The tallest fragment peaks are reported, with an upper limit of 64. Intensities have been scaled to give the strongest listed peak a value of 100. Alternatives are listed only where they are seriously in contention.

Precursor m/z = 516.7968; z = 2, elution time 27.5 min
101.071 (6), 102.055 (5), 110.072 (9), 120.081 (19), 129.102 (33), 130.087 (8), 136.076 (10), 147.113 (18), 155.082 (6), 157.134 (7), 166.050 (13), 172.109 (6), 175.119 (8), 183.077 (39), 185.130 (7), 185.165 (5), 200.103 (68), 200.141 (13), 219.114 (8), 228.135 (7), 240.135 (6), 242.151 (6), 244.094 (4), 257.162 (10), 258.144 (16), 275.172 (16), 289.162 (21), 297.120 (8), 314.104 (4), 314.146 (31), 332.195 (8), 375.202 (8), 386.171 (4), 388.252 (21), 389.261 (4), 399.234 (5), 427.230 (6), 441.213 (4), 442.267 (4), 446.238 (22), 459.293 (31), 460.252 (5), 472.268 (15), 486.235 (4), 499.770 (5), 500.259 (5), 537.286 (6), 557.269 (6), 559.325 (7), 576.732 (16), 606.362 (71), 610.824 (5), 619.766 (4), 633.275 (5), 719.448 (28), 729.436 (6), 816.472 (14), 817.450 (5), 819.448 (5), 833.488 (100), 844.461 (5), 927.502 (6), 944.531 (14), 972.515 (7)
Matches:
1. AQNIFALQK - 99%
Modifications: none; Precursor error: +2.6 ppm; Share of listed intensity explained: 72%; Source protein: histidine kinase (Celly_2659, F0R9Y1); Residues: 118-126; Protein's organism: Cellulophaga lytica; Observed mass: 1031.579 Da
Ion assignments: 101.071 = immonium Q, 120.081 = immonium F, 129.102 = y1-H2O, 130.087 = y1-NH3, 147.113 = y1, 157.134 = internal-AL-CO, 172.109 = a2, 183.077 = b2-NH3, 185.130 = internal-AL, 200.103 = b2, 200.141 = internal-NI-CO, 219.114 = internal-FA, 228.135 = internal-NI, 242.151 = internal-LQ, 257.162 = y2-H2O, 258.144 = y2-NH3, 275.172 = y2, 297.120 = b3-NH3, 314.146 = b3, 332.195 = internal-IFA, 375.202 = internal-NIF, 388.252 = y3, 399.234 = a4, 427.230 = b4, 442.267 = y4-NH3, 446.238 = internal-NIFA, 459.293 = y4, 557.269 = b5-NH3, 606.362 = y5, 719.448 = y6, 833.488 = y7

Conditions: Organisms in this study: Cellulophaga lytica and Pseudosulfitobacter pseudonitzschiae. Experimental condition: material: cells from agar colonies; medium: RMAR agar (1.2% agar). The digest was prepared with trypsin. Instrument = Orbitrap Exploris 480; fragmentation = HCD.